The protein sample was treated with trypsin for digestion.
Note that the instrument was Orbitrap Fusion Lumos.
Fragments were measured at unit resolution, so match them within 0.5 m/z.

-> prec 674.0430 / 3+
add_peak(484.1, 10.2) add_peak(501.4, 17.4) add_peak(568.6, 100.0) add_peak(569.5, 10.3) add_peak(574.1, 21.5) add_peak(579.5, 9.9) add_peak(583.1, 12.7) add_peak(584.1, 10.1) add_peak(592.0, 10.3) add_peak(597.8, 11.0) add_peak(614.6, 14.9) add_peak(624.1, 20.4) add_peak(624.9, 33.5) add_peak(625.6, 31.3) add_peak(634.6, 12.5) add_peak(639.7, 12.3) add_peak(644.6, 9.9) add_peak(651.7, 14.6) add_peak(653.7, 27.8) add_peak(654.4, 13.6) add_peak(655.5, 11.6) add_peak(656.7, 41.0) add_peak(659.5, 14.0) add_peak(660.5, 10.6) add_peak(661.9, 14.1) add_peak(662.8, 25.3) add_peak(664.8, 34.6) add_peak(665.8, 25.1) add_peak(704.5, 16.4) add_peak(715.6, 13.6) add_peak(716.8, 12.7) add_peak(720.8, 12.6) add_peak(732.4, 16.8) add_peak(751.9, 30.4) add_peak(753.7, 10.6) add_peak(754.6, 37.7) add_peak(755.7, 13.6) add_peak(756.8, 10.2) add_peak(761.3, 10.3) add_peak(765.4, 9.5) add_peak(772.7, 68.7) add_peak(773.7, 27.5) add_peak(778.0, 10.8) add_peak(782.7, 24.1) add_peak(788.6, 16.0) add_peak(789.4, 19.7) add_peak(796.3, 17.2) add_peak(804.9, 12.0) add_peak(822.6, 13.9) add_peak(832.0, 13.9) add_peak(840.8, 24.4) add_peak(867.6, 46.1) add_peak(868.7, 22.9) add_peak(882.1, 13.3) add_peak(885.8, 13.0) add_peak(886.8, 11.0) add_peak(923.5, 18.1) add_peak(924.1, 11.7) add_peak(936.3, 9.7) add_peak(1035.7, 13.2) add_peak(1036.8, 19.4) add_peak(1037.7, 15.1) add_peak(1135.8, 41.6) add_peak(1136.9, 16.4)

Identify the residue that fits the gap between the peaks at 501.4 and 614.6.
Peak-to-peak difference 113.2; matches leucine or isoleucine (L/I), residue mass 113.1.

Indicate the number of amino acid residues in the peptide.
19 amino acid residues.

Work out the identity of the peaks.
501.4 -> y4; 614.6 -> y5 +L; 715.6 -> y6 +T; 772.7 -> y7 +G; 885.8 -> y8 +L; 634.6 -> y12(2+); 840.8 -> y16(2+); 654.4 -> b6; 753.7 -> b7 +V; 1036.8 -> b10 +DPA; 1135.8 -> b11 +V; 568.6 -> b11(2+); 624.9 -> b12(2+) +L; 653.7 -> b13(2+) +G; 751.9 -> b15-18(2+); 773.7 -> y7 13C; 1037.7 -> b10 13C; 1136.9 -> b11 13C

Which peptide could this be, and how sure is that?
DPQAEIVDPAVLGTLNVLR (99%)

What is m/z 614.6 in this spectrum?
m/z 614.6 is due to y5, that is, the last 5 residues (LNVLR), charge 1+.

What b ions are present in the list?
b6, b7, b10, b11, b12 and b13.